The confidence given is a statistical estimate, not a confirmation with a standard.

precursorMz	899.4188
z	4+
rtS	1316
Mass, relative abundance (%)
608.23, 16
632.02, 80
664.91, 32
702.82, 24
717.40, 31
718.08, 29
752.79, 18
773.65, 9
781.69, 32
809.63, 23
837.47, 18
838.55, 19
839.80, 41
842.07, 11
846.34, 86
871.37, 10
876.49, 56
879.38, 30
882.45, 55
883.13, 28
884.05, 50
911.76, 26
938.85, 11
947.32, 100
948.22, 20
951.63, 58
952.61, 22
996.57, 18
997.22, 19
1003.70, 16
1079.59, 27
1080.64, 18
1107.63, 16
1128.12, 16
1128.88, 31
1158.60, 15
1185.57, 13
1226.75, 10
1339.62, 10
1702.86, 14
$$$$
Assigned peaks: y7 at 876.49 | y13++ at 717.40 | y14++ at 781.69 | y15++ at 846.34 | y16++ at 911.76 | y16+++ at 608.23 | y17++ at 947.32 | y17+++ at 632.02 | y18++ at 996.57 | y18+++ at 664.91 | y19+++ at 702.82 | y20++ at 1128.88 | y20+++ at 752.79 | y22+++ at 839.80 | y23+++ at 882.45 | b7 at 838.55 | b8 at 951.63 | b9 at 1079.59 | b10 at 1226.75 | b11 at 1339.62 | b14 at 1702.86 | b29+++ at 1107.63 | b8 isotope at 952.61 | b9 isotope at 1080.64
Best hit: DVMQNHLLQM(+15.99)LC(+47.98)LVAMEKPASTNSDDVRDEK (likely); alternatively DVM(+15.99)QNHLLQMLC(+47.98)LVAMEKPASTNSDDVRDEK (unlikely)
Too few site-determining ions to place the modification firmly.
From protein: Glucose-6-phosphate 1-dehydrogenase (G6PD, P11413); Protein positions: 258-288

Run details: Derived from Homo sapiens. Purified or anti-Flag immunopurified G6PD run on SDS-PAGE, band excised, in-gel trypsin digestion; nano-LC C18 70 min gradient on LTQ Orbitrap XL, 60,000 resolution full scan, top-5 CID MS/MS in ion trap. The sample: strain: HEK293T; material: Flag-immunopurified G6PD from cells; genotype: G6PD site-specific acetyl-lysine K408; extract: in-gel trypsin digest of G6PD band. Digested with trypsin. MS/MS fragmentation: CID. Fragment tolerance: 0.5 m/z.